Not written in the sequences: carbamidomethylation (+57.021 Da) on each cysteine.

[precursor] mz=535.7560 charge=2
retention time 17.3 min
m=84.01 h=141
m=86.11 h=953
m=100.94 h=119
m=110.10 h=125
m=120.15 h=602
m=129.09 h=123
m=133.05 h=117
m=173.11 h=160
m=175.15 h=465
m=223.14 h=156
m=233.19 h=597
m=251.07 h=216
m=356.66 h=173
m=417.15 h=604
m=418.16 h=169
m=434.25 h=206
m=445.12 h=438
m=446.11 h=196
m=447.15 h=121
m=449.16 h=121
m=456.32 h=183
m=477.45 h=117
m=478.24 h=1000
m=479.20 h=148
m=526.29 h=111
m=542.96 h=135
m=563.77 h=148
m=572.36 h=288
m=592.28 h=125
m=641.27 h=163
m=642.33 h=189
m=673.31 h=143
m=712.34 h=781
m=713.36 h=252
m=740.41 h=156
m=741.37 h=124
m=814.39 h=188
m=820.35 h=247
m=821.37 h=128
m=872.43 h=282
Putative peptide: SSPSYAM[Oxidation]RR (confidence 0.95)
Bond coverage: 4 of 8; Protein's organism: Homo sapiens
Fragment matches: 175.15 = y1; 356.66 = y5 2+; 478.24 = y3; 479.20 = y3 13C; 712.34 = y5; 713.36 = y5 13C; 740.41 = b7

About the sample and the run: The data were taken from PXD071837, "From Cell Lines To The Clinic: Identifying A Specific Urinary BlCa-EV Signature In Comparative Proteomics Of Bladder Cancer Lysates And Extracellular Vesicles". Sample species: Homo sapiens. Cleavage enzyme: trypsin. Mass spectrometer: Orbitrap Eclipse. Fragmentation method: HCD. Fragment m/z values are accurate only to about 0.5.